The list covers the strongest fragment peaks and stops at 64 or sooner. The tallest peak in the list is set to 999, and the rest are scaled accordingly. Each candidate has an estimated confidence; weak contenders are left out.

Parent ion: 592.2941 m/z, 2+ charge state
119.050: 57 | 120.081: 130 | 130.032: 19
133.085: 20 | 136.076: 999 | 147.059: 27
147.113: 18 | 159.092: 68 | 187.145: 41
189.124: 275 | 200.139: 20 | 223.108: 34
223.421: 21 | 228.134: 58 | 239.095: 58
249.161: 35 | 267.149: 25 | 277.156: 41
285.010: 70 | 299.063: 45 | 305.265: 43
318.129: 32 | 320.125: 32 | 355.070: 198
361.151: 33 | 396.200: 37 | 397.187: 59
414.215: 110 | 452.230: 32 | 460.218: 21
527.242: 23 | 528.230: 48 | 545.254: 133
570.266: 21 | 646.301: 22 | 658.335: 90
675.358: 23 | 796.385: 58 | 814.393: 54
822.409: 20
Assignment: QVWMLSSYLG
Confidence: 99%
PTMs: none
Monoisotopic mass: 1182.5743 Da
Mass error: -0.6 ppm
Intensity explained: 66%
Bond coverage: 5 of 9
Source protein: Metalloregulation DNA-binding stress protein (mrgA, P37960)
Matched peaks:
imm Y 136.08
imm W 159.09
y2 189.12
a2 200.14
b2 228.13
int. YL-CO 249.16
int. YL 277.16
int. WM 318.13
b3-H2O 396.20
b3-NH3 397.19
b3 414.22
b4-H2O 527.24
b4-NH3 528.23
b4 545.25
b5 658.34
b7-H2O 814.39

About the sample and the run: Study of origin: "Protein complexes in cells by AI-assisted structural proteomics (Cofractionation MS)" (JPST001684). Sample origin: Bacillus subtilis subsp. subtilis str. 168. Proteolytic enzyme: trypsin. Analysis was carried out on Q Exactive.